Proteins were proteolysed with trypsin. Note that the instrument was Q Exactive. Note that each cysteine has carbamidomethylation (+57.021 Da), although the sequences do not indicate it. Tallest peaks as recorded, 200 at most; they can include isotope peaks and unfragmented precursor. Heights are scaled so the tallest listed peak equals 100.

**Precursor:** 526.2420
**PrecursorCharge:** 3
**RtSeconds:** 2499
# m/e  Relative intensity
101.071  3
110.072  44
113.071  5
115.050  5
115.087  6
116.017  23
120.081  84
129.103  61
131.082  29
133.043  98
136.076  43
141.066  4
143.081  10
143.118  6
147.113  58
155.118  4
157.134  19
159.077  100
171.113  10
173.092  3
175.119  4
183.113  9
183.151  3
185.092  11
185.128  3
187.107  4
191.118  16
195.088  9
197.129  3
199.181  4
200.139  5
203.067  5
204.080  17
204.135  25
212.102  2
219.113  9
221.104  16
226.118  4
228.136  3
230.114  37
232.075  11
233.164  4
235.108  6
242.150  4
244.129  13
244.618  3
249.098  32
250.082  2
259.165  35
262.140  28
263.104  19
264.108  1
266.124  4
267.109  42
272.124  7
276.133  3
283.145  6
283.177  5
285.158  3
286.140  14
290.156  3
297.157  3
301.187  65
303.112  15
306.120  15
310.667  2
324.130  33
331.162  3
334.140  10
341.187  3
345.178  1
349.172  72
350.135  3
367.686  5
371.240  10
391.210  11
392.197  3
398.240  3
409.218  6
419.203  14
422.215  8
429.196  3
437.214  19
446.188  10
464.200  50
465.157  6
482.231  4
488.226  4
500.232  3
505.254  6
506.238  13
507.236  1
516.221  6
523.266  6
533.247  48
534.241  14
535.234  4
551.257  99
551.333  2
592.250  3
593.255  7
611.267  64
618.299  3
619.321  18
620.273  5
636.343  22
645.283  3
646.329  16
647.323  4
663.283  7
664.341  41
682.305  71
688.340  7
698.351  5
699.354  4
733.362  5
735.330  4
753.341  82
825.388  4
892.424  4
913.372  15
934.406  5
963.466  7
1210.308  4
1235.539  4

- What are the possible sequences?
  EHGLNICAAFDSDK - high

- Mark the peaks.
  147.113 (y1) | 262.140 (y2) | 349.172 (y3) | 464.200 (y4) | 611.267 (y5) | 682.305 (y6) | 753.341 (y7) | 913.372 (y8) | 267.109 (b2) | 324.130 (b3) | 437.214 (b4) | 219.113 (b4 2+) | 551.257 (b5) | 276.133 (b5 2+) | 664.341 (b6) | 129.103 (y1-H2O) | 244.129 (y2-H2O) | 331.162 (y3-H2O) | 446.188 (y4-H2O) | 593.255 (y5-H2O) | 735.330 (y7-H2O) | 249.098 (b2-H2O) | 306.120 (b3-H2O) | 419.203 (b4-H2O) | 533.247 (b5-H2O) | 646.329 (b6-H2O) | 409.218 (a4) | 523.266 (a5) | 636.343 (a6) | 115.087 (internal AA-CO) | 143.081 (internal AA) | 143.118 (internal GL-CO) | 171.113 (internal GL) | 195.088 (internal HG) | 200.139 (internal LN-CO) | 203.067 (internal DS) | 204.080 (internal CA-CO) | 228.136 (internal LN) | 232.075 (internal CA) | 235.108 (internal FD-CO) | 263.104 (internal FD) | 285.158 (internal GLN) | 303.112 (internal CAA) | 334.140 (internal AFD) | 350.135 (internal FDS) | 398.240 (internal GLNI) | 422.215 (internal HGLN) | 110.072 (imm H) | 120.081 (imm F) | 133.043 (imm C(cam)) | 264.108 (internal FD isotope)